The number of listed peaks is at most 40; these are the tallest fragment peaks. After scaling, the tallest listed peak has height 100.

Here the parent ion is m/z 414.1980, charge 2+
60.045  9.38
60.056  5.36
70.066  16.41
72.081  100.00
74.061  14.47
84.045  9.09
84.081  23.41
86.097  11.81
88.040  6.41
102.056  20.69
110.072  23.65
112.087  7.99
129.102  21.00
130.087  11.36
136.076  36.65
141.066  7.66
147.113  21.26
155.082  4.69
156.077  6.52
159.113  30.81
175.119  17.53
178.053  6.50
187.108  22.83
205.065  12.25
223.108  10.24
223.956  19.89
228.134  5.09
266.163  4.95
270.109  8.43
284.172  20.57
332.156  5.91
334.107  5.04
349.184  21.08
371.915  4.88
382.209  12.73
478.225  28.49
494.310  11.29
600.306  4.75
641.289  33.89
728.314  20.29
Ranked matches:
* VSYESSR: 0.98
From protein: ADP-ribosylation factor guanine nucleotide-exchange factor SEC7 (SEC7, P11075); Organism: Saccharomyces cerevisiae; Residues whose order the peaks leave open: none
What each peak is: immonium S at 60.045; immonium V at 72.081; immonium E-18 at 84.045; immonium E at 102.056; immonium R-17 at 112.087; immonium Y at 136.076; a2 at 159.113; y1 at 175.119; b2 at 187.108; y3 at 349.184; y4 at 478.225; y5 at 641.289; y6 at 728.314

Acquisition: The study's record names Chlamydomonas reinhardtii and Saccharomyces cerevisiae. Sample conditions: material: cell lysate; medium: full medium with 2% glucose; extract: GFP-Trap co-immunoprecipitation, on-bead tryptic digest. Proteolysis: trypsin. Instrument = Q Exactive HF. These are deconvoluted peaks, so an ion of higher charge, the precursor included, can appear at its 1+ m/z.